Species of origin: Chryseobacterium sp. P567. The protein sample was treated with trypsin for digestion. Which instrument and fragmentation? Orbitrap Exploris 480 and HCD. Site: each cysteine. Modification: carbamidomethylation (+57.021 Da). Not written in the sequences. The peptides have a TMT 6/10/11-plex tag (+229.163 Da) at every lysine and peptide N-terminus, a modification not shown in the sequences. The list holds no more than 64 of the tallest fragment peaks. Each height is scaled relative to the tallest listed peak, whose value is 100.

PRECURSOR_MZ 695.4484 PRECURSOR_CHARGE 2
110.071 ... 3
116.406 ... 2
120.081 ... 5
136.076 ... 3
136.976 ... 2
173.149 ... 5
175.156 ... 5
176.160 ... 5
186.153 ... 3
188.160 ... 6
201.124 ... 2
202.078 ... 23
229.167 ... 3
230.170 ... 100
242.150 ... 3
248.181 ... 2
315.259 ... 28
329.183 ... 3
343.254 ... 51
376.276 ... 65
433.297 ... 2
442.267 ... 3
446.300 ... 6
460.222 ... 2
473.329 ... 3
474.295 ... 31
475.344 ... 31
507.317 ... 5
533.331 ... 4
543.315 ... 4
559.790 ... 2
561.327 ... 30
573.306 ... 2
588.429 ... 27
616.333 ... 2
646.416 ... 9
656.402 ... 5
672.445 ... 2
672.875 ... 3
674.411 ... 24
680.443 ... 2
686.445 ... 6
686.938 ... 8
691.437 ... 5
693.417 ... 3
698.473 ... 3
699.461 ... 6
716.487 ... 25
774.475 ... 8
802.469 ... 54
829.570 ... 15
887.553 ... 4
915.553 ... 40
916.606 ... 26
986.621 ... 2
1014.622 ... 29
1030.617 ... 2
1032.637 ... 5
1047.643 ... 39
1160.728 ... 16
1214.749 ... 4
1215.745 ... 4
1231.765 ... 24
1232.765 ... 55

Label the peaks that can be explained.
230.170 -> whole tag, 376.276 -> y1, 802.469 -> b5, 343.254 -> b1, 915.553 -> b6, 1047.643 -> y7, 475.344 -> y2, 474.295 -> b2, 561.327 -> b3, 1014.622 -> b7, 315.259 -> a1, 588.429 -> y3, 916.606 -> y6, 716.487 -> y4, 674.411 -> b4, 829.570 -> y5, 646.416 -> a4, 686.938 -> parent-NH3++, 774.475 -> a5, 686.445 -> parent-H2O++, 699.461 -> y4-NH3, 446.300 -> a2, 656.402 -> b4-H2O, 533.331 -> a3, 887.553 -> a6, 543.315 -> b3-H2O, 242.150 -> internal LQ, 698.473 -> y4-H2O, 442.267 -> internal SLQL, 329.183 -> internal SLQ, 986.621 -> a7, 460.222 -> internal MSLQ, 201.124 -> internal SL, 1030.617 -> y7-NH3

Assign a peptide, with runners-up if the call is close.
LMSLQLVK [99%]

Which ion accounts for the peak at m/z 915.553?
The ion at m/z 915.553 is b6, corresponding to the first 6 residues (LMSLQL), charge 1+.

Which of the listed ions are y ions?
y1, y2, y3, y4, y5, y6 and y7.